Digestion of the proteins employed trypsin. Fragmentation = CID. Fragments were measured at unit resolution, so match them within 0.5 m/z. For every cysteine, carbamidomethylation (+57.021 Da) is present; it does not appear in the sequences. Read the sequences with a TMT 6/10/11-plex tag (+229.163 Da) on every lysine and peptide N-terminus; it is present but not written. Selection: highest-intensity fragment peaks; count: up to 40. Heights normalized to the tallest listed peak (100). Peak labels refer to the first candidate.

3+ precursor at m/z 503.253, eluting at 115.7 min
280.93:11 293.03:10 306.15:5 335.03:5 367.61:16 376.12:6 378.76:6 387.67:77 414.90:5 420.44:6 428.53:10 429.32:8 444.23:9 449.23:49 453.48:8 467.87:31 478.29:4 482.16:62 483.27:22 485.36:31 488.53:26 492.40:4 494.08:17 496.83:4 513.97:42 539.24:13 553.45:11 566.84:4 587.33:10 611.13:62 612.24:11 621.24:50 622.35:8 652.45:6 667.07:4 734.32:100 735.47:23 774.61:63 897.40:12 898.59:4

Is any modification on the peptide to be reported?
No, there is none to report.

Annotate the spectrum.
335.03 → y(2) +CR
482.16 → y(3) +F
611.13 → y(4) +E
306.15 → y(4)^2+
387.67 → y(5)^2+ +Y
444.23 → y(6)^2+ +I
492.40 → b(2) +VY
621.24 → b(3) +E
734.32 → b(4) +I
367.61 → b(4)^2+
897.40 → b(5) +Y
449.23 → b(5)^2+
513.97 → b(6)^2+ +E
587.33 → b(7)^2+ +F
378.76 → y(5)-H2O^2+
483.27 → y(3) iso1
612.24 → y(4) iso1
622.35 → b(3) iso1
735.47 → b(4) iso1
898.59 → b(5) iso1

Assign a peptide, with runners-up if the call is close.
1. VYEIYEFCR (99%)

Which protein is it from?
Ubiquitin-protein ligase E3A (Ube3a, O08759, Mus musculus), residues 128 to 136.